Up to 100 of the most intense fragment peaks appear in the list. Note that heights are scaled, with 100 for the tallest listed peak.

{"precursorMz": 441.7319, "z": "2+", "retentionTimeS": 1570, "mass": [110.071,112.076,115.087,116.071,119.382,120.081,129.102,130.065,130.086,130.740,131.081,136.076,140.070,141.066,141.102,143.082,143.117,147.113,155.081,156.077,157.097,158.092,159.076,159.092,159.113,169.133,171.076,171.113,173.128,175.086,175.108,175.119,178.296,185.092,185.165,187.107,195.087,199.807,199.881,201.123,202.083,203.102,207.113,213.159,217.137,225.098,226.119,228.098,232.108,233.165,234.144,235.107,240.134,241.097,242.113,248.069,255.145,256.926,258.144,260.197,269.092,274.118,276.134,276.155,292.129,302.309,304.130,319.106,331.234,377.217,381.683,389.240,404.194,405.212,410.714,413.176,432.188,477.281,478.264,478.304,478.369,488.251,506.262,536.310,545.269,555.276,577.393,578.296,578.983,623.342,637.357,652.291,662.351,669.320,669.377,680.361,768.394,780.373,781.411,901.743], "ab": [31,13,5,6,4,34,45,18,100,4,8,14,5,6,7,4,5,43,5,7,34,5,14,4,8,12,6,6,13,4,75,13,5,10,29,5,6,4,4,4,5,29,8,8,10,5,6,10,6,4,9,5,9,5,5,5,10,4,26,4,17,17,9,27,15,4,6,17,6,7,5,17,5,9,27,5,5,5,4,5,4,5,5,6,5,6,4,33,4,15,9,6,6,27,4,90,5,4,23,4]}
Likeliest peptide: TTGSFIEK
Posterior probability: 99%
Also possible: none found
Elemental formula: C39H63N9O14
Calculated mass: 881.4494 Da
Precursor error: -0.2 ppm
Protein match: Trehalose 6-phosphate phosphatase (A0A0F7SS07)
Location: 724-731
Species: Phaffia rhodozyma
Measured neutral mass: 881.449 Da
Order not fixed by the main ion series: none
Annotated peaks:
m/z 147.113: y1 +K
m/z 276.155: y2 +E
m/z 389.240: y3 +I
m/z 536.310: y4 +F
m/z 623.342: y5 +S
m/z 680.361: y6 +G
m/z 781.411: y7 +T
m/z 203.102: b2 +TT
m/z 129.102: y1-H2O
m/z 130.086: y1-NH3
m/z 258.144: y2-H2O
m/z 662.351: y6-H2O
m/z 185.092: b2-H2O
m/z 242.113: b3-H2O
m/z 175.108: a2
m/z 274.118: GSF-H2O internal
m/z 292.129: GSF internal
m/z 405.212: GSFI internal
m/z 120.081: immonium F

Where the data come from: Species of origin: Phaffia rhodozyma. Digestion protease: trypsin. Instrument and fragmentation method: Q Exactive HF-X, HCD.